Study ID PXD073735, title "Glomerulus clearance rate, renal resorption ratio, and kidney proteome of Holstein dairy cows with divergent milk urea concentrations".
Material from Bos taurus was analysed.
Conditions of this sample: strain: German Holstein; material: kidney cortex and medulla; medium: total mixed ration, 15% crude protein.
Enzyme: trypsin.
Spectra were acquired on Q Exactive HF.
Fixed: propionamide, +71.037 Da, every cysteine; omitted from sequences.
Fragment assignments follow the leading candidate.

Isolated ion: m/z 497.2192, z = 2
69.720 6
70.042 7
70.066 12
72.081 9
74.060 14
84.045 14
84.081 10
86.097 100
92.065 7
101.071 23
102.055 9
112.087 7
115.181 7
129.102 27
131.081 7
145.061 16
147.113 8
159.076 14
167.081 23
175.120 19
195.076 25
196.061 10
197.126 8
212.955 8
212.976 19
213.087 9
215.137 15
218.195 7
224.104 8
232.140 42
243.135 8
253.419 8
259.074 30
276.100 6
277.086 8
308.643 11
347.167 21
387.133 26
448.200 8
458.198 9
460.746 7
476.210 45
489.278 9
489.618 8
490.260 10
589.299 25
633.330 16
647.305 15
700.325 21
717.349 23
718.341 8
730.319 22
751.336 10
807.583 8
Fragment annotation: [(175.120, "y1 +R"), (232.140, "y2 +G"), (347.167, "y3 +D"), (476.210, "y4 +E"), (589.299, "y5 +L"), (717.349, "y6 +Q"), (277.086, "b2 +EM[Oxidation]"), (458.198, "y4-H2O"), (700.325, "y6-NH3"), (213.087, "b2-CH4SO"), (259.074, "b2-H2O"), (387.133, "b3-H2O"), (102.055, "a1"), (215.137, "int(LE-CO)"), (243.135, "int(LE)"), (276.100, "int(M[Oxidation]Q)"), (84.045, "imm(E-H2O)"), (86.097, "imm(L/I)"), (101.071, "imm(Q)"), (112.087, "imm(R-NH3)")]
ID: EM[Oxidation]QLEDGR
P(correct): 99%
Modified residues: oxidation on M2; Elemental formula: C38H64N12O17S; Monoisotopic mass: 992.4233 Da; Share of listed intensity explained: 54%; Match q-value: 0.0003; Source protein: von Willebrand factor A domain-containing protein 8 (VWA8, F1MIM5); Species: Bos taurus; Order taken from the database: E1-M2